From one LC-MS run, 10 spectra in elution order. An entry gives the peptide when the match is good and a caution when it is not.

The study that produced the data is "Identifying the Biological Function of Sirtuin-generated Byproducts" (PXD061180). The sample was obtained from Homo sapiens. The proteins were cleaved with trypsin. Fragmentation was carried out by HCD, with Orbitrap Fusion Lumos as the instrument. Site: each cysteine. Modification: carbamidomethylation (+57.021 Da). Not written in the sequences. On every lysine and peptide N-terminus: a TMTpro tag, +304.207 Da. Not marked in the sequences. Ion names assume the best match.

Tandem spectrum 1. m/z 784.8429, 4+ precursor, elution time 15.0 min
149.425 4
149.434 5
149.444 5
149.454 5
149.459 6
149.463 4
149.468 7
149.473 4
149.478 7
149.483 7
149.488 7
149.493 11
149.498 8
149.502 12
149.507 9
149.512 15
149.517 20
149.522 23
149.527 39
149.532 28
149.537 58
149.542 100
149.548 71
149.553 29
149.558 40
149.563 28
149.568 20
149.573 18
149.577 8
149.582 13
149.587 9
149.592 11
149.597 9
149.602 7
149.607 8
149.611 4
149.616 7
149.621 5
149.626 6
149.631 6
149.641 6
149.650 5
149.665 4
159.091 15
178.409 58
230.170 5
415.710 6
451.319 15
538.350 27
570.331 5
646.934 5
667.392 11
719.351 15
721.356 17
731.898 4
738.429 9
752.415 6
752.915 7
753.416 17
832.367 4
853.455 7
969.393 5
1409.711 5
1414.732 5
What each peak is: 159.09: immonium W, 415.71: b4++, 451.32: y1, 538.35: y2, 570.33: b2, 667.39: y3, 738.43: y4, 853.46: y5, 969.39: b13++
Putative peptide: QHMENEM(+15.99)AHYACDCWDAESK
How sure: 0.70
Could also be: QHM(+15.99)ENEMAHYACDCWDAESK (0.15)
Protein match: Glycine--tRNA ligase (GARS1, P41250)

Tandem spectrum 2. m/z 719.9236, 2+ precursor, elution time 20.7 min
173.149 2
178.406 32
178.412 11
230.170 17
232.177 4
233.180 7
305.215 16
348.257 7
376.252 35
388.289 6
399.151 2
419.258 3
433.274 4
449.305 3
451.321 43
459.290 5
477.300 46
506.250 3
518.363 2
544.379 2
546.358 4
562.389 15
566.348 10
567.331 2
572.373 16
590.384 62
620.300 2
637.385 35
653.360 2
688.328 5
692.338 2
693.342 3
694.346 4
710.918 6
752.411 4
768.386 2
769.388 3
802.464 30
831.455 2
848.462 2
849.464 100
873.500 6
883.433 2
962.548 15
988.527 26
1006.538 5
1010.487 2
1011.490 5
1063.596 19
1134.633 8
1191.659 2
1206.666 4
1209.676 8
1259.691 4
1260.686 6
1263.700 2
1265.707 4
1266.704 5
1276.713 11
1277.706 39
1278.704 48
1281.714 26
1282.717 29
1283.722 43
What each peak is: 305.22: whole tag, 348.26: a1, 376.25: b1, 399.15: internal-PDAD, 449.31: a2, 451.32: y1, 459.29: b2-H2O, 477.30: b2, 562.39: a3, 566.35: y2, 572.37: b3-H2O, 590.38: b3, 637.39: y3, 710.92: p-H2O++, 752.41: y4, 802.46: b5, 831.46: y5-H2O, 849.46: y5, 873.50: b6, 962.55: y6, 988.53: b7, 1063.60: y7
Putative peptide: ATLPDADK
How sure: 0.99
Could also be: none
Elemental formula: C51[13C]14H109N11[15N]4O20
Bonds covered: 7 of 7
Protein match: Alpha-actinin-1 (ACTN1, P12814)
Stretches of unproven order: none

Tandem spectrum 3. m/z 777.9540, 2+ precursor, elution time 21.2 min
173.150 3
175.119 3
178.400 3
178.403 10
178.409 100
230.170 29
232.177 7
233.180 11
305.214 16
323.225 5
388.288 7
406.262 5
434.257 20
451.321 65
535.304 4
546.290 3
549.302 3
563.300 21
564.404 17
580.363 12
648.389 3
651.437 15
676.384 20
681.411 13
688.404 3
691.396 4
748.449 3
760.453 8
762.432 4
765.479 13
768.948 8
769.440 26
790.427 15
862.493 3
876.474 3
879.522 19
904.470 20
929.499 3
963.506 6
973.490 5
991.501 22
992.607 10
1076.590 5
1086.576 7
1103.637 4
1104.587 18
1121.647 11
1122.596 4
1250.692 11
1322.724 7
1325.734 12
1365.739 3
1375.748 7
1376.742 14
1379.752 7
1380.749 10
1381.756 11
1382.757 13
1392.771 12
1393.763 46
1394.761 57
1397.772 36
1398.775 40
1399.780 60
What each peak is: 305.21: whole tag, 406.26: a1, 434.26: b1, 451.32: y1, 535.30: a2, 563.30: b2, 564.40: y2, 648.39: a3, 651.44: y3, 676.38: b3, 748.45: y4-NH3, 762.43: a4, 765.48: y4, 768.95: p-H2O++, 769.44: p-NH3++, 790.43: b4, 862.49: y5-NH3, 876.47: a5, 879.52: y5, 904.47: b5, 963.51: a6, 973.49: b6-H2O, 991.50: b6, 992.61: y6, 1076.59: a7, 1086.58: b7-H2O, 1103.64: y7-H2O, 1104.59: b7, 1121.65: y7
Putative peptide: EELNNSLK
How sure: 0.99
Could also be: none
Elemental formula: C55[13C]14H117N13[15N]4O22
Bonds covered: 7 of 7
Protein match: Centromere protein F (CENPF, P49454)
Stretches of unproven order: none

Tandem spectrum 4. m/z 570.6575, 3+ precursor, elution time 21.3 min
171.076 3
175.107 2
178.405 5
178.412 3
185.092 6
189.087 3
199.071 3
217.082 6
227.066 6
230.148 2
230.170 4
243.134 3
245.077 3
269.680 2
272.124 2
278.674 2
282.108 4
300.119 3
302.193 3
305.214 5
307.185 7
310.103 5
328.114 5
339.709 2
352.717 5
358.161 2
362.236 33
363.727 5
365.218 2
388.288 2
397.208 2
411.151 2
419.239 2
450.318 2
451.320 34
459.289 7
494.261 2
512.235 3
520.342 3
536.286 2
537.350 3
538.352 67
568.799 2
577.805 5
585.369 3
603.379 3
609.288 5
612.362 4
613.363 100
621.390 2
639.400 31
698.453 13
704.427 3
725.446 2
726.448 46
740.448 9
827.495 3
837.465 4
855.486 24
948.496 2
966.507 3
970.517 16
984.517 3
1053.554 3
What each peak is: 171.08: internal-TS-H2O, 189.09: internal-TS, 199.07: internal-DT-H2O, 217.08: internal-DT, 227.07: internal-ED-H2O, 243.13: internal-LE, 245.08: internal-ED, 269.68: y2++, 305.21: whole tag, 358.16: internal-LED, 362.24: b1, 365.22: internal-PPGL, 397.21: internal-PGLE, 419.24: y5-H2O++, 451.32: y1, 459.29: b2, 494.26: internal-PPGLE, 512.24: internal-PGLED, 520.34: y2-H2O, 538.35: y2, 585.37: a4, 609.29: internal-PPGLED, 613.36: b4, 621.39: y3-H2O, 639.40: y3, 698.45: a5, 726.45: b5, 740.45: y4, 827.50: a6, 855.49: b6, 966.51: y6-H2O, 970.52: b7, 984.52: y6, 1053.55: b8-H2O
Putative peptide: GPPGLEDTTSK
How sure: 0.99
Could also be: none
Elemental formula: C62[13C]14H126N14[15N]4O25
Bonds covered: 9 of 10
Protein match: Ubiquitin carboxyl-terminal hydrolase 19 (USP19, O94966)
Stretches of unproven order: P3-G4

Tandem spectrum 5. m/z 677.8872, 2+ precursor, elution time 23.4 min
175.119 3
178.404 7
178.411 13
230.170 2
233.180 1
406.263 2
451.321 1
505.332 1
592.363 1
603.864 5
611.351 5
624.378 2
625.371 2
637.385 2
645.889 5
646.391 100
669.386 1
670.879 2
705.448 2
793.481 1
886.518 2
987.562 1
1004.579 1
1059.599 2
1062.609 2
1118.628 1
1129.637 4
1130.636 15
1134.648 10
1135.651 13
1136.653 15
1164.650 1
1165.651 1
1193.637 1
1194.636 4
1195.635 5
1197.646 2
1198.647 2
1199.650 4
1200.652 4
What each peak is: 175.12: y1, 406.26: b1, 505.33: b2, 592.36: b3, 645.89: p-CH4SO++, 705.45: b4
Putative peptide: TVSLSQM(+15.99)LR
How sure: 0.90
Could also be: none
Elemental formula: C51[13C]7H104N14[15N]2O18S
Bonds covered: 5 of 8
Protein match: Protein NOXP20 (FAM114A1, Q8IWE2)
Stretches of unproven order: S5-L8

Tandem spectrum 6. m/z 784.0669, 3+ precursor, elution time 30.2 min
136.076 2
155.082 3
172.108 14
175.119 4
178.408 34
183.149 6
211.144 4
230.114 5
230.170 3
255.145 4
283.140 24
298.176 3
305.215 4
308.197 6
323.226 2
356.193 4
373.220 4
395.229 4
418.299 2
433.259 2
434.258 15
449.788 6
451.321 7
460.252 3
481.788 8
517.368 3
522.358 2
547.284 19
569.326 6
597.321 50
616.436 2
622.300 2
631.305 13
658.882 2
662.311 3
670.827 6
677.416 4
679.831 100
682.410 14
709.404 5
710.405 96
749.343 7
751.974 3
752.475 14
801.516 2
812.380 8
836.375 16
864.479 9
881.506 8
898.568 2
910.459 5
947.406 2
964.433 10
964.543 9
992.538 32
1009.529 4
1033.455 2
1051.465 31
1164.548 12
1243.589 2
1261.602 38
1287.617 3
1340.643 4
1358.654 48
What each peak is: 136.08: immonium Y, 155.08: internal-PG, 175.12: y1, 183.15: internal-IP-CO, 211.14: internal-IP, 283.14: internal-PGQ, 298.18: internal-PLS, 305.22: whole tag, 308.20: internal-PPL, 356.19: y3-NH3, 373.22: y3, 395.23: internal-PPLS, 434.26: b1, 460.25: y4, 547.28: y5, 569.33: a2, 597.32: b2, 622.30: y12-H2O++, 631.31: y12++, 662.31: y6, 670.83: y13-H2O++, 679.83: y13++, 682.41: a3, 710.41: b3, 749.34: y7, 812.38: y16-NH3++, 836.38: y8, 864.48: b5, 947.41: y9-NH3, 964.43: y9, 964.54: a6, 992.54: b6, 1033.46: y10-H2O, 1051.47: y10, 1164.55: y11, 1243.59: y12-H2O, 1261.60: y12, 1340.64: y13-H2O, 1358.65: y13
Putative peptide: EYIPGQPPLSQSSDSSPTR
How sure: 0.99
Could also be: none
Elemental formula: C95[13C]7H161N25[15N]2O36
Bonds covered: 16 of 18
Protein match: Bifunctional glutamate/proline--tRNA ligase (EPRS1, P07814)
Stretches of unproven order: P4-G5, P17-T18

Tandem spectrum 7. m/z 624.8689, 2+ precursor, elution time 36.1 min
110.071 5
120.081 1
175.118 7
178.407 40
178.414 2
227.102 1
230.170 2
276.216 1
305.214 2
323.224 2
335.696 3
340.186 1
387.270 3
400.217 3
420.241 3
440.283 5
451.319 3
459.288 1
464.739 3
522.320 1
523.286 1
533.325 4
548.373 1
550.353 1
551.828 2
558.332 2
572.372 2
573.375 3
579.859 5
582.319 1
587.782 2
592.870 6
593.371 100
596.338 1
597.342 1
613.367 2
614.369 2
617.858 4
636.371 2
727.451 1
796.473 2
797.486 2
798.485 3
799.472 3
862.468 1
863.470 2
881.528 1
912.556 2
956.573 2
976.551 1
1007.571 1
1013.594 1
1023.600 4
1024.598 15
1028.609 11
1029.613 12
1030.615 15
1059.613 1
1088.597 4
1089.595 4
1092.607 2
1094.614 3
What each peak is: 175.12: y1, 305.21: whole tag, 387.27: y3, 459.29: b2-CH4SO, 523.29: b2, 572.37: b3-CH4SO, 592.87: p-CH4SO++, 596.34: y5-NH3, 613.37: y5, 636.37: b3, 797.49: y7, 862.47: b5
Putative peptide: M(+15.99)ALPELVR
How sure: 0.90
Could also be: none
Elemental formula: C49[13C]7H98N12[15N]2O15S
Bonds covered: 5 of 7
Protein match: Ubiquitin carboxyl-terminal hydrolase 5 (USP5, P45974)
Stretches of unproven order: P4-E5, L6-V7

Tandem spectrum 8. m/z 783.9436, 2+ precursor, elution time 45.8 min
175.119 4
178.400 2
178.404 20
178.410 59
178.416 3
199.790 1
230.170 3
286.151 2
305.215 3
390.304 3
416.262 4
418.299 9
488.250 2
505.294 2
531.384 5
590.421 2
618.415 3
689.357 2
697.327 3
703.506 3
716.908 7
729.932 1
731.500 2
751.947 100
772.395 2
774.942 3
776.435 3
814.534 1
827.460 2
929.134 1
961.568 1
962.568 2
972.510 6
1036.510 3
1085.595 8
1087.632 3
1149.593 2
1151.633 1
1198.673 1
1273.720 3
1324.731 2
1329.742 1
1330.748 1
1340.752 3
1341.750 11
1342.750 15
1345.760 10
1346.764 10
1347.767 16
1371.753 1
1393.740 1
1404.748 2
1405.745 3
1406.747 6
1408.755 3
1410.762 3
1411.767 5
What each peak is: 175.12: y1, 286.15: y2-NH3, 305.22: whole tag, 390.30: a1, 416.26: y3, 418.30: b1, 531.38: b2, 590.42: a3, 618.42: b3, 689.36: y6, 703.51: a4, 731.50: b4, 751.95: p-CH4SO++, 772.40: y7-CH4SO, 774.94: p-H2O++, 814.53: b5-CH4SO, 972.51: y9-CH4SO, 1036.51: y9, 1085.60: y10-CH4SO, 1087.63: b8-CH4SO, 1149.59: y10, 1151.63: b8
Putative peptide: LISLM(+15.99)SGELQR
How sure: 0.90
Could also be: none
Elemental formula: C61[13C]7H120N16[15N]2O21S
Bonds covered: 7 of 10
Protein match: C2 domain-containing protein 5 (C2CD5, Q86YS7)
Stretches of unproven order: S6-E8, L9-Q10

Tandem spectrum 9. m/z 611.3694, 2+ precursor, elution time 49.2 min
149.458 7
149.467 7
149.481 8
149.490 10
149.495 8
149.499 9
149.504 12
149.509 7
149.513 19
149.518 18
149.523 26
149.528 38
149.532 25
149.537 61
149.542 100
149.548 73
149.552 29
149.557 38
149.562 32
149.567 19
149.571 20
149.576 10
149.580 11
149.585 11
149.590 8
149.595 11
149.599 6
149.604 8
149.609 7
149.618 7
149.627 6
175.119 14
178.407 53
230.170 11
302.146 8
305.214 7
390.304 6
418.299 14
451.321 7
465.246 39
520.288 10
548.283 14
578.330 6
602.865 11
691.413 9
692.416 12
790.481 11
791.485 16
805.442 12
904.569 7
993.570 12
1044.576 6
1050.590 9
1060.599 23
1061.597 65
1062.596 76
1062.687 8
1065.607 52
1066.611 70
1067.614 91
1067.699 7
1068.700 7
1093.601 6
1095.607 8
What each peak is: 175.12: y1, 302.15: y3-NH3, 305.21: whole tag, 390.30: a1, 418.30: b1, 578.33: b2, 691.41: b3, 790.48: b4
Putative peptide: LCLVIGSR
How sure: 0.90
Could also be: none
Elemental formula: C47[13C]7H97N13[15N]2O14S
Bonds covered: 5 of 7
Protein match: Selenocysteine-specific elongation factor (EEFSEC, P57772)
Stretches of unproven order: I5-S7

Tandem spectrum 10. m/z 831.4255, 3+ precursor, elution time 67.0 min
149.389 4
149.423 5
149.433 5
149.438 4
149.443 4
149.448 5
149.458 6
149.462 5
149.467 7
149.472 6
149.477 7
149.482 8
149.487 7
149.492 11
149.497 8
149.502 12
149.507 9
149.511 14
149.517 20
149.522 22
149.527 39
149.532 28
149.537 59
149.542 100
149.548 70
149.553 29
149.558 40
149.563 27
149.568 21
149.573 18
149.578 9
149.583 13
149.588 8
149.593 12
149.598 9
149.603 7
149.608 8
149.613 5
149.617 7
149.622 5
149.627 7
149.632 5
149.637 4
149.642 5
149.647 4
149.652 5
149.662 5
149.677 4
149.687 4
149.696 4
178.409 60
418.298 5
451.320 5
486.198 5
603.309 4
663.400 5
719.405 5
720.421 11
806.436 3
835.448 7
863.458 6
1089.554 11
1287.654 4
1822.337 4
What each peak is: 418.30: b1, 451.32: y1, 603.31: y8++, 663.40: y3, 719.41: b3, 720.42: y4, 806.44: b4, 835.45: y5, 863.46: b5, 1089.55: b7, 1287.65: b9
Putative peptide: LWDSGPEPTPSWDGPDK
How sure: 0.90
Could also be: none
Elemental formula: C101[13C]14H168N22[15N]4O35
Bonds covered: 10 of 16
Protein match: E3 ubiquitin-protein ligase RNF31 (RNF31, Q96EP0)
Stretches of unproven order: W2-D3, P6-E7, P8-T9, P10-W12, P15-D16